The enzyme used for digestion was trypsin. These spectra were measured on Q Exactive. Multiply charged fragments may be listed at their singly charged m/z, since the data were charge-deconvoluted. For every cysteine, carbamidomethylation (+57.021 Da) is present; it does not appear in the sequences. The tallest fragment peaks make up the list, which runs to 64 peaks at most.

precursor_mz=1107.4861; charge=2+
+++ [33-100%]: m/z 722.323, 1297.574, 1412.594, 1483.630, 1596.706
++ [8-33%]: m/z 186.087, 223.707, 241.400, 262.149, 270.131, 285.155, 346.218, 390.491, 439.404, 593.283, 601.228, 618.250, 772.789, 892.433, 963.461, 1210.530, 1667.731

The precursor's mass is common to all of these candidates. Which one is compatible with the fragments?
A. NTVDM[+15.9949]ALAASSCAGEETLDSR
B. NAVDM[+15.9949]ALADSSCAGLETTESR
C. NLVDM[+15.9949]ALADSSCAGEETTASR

B - NAVDM[+15.9949]ALADSSCAGLETTESR. b and y ions that find a matching peak: 1 for A, 14 for B and 1 for C.

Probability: 0.99
What each peak is: 262.149 -> y2 | 593.283 -> y5 | 722.323 -> y6 | 892.433 -> y8 | 963.461 -> y9 | 1210.530 -> y11 | 1297.574 -> y12 | 1412.594 -> y13 | 1483.630 -> y14 | 1596.706 -> y15 | 1667.731 -> y16 | 186.087 -> b2 | 285.155 -> b3 | 618.250 -> b6 | 601.228 -> b6-NH3